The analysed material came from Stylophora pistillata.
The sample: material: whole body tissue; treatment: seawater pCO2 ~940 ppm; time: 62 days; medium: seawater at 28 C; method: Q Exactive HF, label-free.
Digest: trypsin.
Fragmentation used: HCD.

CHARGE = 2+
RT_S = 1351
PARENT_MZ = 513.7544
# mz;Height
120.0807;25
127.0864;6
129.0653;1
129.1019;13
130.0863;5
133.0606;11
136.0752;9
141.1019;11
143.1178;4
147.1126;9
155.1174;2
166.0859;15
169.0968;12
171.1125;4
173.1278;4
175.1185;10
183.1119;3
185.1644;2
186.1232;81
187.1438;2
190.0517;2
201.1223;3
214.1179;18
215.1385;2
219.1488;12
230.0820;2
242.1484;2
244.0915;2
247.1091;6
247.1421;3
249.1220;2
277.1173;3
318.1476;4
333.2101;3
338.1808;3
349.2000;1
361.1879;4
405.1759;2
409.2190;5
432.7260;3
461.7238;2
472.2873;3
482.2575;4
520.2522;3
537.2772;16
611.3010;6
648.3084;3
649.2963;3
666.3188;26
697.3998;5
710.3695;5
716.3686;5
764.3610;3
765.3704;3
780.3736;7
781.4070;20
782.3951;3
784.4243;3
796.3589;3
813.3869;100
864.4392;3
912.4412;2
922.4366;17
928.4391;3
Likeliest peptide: NVFEQAYR
Match probability: 0.99
Modifications: none
Calculated mass: 1025.4930 Da
Share of listed intensity explained: 59%
Bond coverage: 6 of 7
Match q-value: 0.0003
Species: Stylophora pistillata
Neutral mass: 1025.494 Da
Fragment ions: y1 = 175.1185; y2 = 338.1808; y3 = 409.2190; y4 = 537.2772; y5 = 666.3188; y6 = 813.3869; b2 = 214.1179; b3 = 361.1879; y4-NH3 = 520.2522; y5-H2O = 648.3084; y5-NH3 = 649.2963; y6-NH3 = 796.3589; a2 = 186.1232; internal-VF-CO = 219.1488; internal-VF = 247.1421; internal-FE-CO = 249.1220; internal-FE = 277.1173; internal-FEQ = 405.1759; imm. F = 120.0807; imm. Y = 136.0752
Probable co-eluting peptide: VM[+15.9949]AVYDSVK/2 at m/z 514.26, with y1 = 147.1126; b2 = 247.1091; b3 = 318.1476; y3 = 333.2101; y5 = 611.3010; y6 = 710.3695; y7 = 781.4070; y8 = 928.4391